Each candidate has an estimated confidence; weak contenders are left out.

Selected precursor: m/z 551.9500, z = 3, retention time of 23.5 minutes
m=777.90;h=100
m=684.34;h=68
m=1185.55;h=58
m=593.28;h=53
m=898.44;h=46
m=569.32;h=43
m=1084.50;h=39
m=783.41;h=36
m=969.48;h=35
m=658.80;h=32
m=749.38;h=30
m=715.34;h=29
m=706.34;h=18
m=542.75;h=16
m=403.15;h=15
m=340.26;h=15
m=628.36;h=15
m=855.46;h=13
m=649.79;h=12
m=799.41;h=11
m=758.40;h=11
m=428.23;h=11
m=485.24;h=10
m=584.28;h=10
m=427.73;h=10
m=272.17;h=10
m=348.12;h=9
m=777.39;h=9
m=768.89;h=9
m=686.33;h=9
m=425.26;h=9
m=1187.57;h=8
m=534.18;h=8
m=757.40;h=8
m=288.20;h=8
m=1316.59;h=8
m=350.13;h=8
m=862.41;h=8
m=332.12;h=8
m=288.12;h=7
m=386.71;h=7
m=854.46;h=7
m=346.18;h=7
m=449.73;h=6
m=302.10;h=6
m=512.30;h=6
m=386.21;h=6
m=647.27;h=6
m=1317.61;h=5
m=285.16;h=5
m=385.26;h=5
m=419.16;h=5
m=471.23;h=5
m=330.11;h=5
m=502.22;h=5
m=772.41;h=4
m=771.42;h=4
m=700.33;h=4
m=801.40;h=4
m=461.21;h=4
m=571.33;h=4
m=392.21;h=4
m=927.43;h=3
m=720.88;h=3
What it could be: {"VGGSN(deam)RDLPEGWIPR": "50%"}
Precursor neutral mass: 1652.828 Da
Marked peaks: y2 (272.17); y3 (385.26); y4 (571.33); y5 (628.36); y6 (757.40); y7 (854.46); y7++ (427.73); y12++ (720.88); y13++ (749.38); y14++ (777.90); y14-H2O++ (768.89); y7++ isotope (428.23)

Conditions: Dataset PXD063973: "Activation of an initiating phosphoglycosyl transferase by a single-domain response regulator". The material is from Myxococcus xanthus DK 1622. Sample details: strain: DK1622 background; material: cells. Protease used: trypsin. Note that the data were acquired on Orbitrap Exploris 480 with HCD fragmentation.